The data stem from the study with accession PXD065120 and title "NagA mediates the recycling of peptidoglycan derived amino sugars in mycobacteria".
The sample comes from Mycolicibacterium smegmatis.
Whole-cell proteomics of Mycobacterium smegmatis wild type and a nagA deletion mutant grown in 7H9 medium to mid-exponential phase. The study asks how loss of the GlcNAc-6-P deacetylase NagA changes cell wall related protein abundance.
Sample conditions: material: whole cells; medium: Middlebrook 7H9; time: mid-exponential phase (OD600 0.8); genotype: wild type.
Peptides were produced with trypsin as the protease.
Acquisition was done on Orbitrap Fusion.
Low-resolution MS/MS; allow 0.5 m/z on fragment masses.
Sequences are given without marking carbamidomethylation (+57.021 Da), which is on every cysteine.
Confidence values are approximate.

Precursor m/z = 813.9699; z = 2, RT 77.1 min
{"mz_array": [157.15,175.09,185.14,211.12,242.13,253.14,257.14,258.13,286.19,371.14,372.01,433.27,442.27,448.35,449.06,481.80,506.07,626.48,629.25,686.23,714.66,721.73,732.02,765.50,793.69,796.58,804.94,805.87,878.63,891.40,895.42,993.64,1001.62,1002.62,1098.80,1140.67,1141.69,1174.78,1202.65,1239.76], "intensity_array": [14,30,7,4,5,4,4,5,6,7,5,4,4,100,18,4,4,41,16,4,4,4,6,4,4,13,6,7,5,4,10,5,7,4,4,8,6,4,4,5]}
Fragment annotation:
ion	m/z
y1 +R	175.09
y6	626.48
y8 +LR	895.42
y8^2+	448.35
y9^2+ +D	506.07
y11^2+ +VF	629.25
b2 +AI	185.14
b3 +G	242.13
b4 +E	371.14
b9	1001.62
b10 +P	1098.80
y2-NH3	257.14
y7-NH3	765.50
y8-NH3	878.63
y9-NH3	993.64
y10-NH3	1140.67
y11-NH3	1239.76
a5	442.27
a2 or y1-H2O	157.15
parent-H2O^2+	804.94
b9 isotope	1002.62
Best hit: AIGEVFDLRPAAIVR
Match confidence: 0.99
Other contenders: none
Mods: none; Error: -0.0 ppm; Share of listed intensity explained: 73%; Bond coverage: 8 of 14; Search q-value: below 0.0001; Protein match: S-adenosylmethionine synthase (metK, A0QWT3); Organism: Mycolicibacterium smegmatis